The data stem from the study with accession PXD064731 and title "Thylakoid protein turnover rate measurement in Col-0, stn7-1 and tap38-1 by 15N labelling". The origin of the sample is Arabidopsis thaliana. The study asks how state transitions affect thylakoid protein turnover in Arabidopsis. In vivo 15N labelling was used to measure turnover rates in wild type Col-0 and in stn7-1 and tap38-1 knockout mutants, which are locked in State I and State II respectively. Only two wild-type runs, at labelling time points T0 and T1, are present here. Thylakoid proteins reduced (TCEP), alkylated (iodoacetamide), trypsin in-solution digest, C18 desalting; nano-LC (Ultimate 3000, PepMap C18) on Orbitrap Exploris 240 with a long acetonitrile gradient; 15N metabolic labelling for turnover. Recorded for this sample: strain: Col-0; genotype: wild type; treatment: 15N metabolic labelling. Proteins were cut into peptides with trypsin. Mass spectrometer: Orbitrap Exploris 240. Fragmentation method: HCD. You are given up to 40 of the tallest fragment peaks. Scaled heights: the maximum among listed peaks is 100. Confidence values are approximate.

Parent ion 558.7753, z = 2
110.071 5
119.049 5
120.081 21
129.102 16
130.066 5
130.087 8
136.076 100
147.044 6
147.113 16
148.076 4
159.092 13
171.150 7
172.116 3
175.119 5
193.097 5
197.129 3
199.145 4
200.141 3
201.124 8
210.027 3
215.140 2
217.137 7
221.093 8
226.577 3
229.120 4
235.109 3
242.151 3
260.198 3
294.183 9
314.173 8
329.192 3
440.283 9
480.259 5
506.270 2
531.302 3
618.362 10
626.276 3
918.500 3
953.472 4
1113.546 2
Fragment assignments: F immonium (120.081), y1-H2O (129.102), y1-NH3 (130.087), Y immonium (136.076), y1 (147.113), a2 (193.097), b2 (221.093), y6 (618.362), y9 (953.472)
Likeliest peptide: YGYDPFGLGK
Confidence: 65%
Measured neutral mass: 1115.536 Da